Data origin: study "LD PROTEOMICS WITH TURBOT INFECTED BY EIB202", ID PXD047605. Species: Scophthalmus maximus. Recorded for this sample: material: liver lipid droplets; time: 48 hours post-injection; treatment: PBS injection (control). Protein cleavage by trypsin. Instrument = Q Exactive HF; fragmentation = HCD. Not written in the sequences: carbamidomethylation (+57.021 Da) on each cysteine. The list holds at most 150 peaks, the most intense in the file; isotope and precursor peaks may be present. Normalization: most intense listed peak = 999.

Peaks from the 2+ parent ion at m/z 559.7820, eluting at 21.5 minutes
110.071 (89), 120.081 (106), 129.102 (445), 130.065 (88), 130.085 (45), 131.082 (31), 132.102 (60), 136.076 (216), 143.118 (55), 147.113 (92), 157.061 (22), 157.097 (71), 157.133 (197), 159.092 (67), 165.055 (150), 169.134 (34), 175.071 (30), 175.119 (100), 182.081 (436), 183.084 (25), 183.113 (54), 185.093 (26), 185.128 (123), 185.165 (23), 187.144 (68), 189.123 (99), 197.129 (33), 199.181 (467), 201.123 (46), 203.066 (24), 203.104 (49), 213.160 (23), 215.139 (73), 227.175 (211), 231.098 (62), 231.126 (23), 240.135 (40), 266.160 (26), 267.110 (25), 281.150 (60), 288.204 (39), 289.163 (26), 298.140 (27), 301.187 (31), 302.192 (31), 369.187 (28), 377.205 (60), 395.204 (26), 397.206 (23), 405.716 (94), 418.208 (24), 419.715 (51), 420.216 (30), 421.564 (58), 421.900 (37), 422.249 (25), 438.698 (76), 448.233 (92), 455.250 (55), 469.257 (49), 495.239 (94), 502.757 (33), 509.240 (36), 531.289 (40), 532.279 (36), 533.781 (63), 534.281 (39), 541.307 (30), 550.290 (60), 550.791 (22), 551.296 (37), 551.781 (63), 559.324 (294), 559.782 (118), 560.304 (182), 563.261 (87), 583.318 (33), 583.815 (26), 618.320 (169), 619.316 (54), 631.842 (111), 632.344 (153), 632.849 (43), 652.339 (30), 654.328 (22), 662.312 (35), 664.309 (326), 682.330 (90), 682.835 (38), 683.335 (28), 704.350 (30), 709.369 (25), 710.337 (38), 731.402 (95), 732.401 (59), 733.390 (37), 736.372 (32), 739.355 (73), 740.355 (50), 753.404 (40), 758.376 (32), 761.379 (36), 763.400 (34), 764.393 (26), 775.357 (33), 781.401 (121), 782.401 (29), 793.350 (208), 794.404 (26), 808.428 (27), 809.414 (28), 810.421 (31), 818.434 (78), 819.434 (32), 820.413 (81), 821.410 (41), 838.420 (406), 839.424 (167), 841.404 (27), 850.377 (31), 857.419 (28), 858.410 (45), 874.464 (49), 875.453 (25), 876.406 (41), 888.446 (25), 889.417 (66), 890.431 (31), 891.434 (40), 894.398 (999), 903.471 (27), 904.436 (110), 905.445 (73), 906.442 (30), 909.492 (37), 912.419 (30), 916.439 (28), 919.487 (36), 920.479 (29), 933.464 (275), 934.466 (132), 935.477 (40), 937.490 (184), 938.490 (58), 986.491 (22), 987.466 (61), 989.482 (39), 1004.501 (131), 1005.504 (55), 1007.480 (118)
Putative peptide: KHETWVGVY [strong]
Modifications: none
Molecular formula: C53H75N13O14
Calculated monoisotopic mass: 1117.5556 Da
Error: -5.5 ppm
Explained intensity: 21%
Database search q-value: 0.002
Order not fixed by the main ion series: K1-H2, T4-W5
Assignments: 182.08 is y1; 838.42 is b7; 136.08 is imm(Y); 937.49 is b8; 839.42 is b7 M+1; 781.40 is b6; 559.78 is parent 2+; 682.33 is b5; 110.07 is imm(H); 820.41 is b7-H2O; 159.09 is imm(W); 281.15 is y2; 938.49 is b8 M+1; 419.72 is b7 2+; 821.41 is b7-H2O M+1; 753.40 is a6; 909.49 is a8; 919.49 is b8-H2O; 810.42 is a7; 420.22 is b7 2+ M+1; 782.40 is b6 M+1; 683.34 is b5 M+1; 395.20 is b3; 266.16 is b2; 183.08 is y1 M+1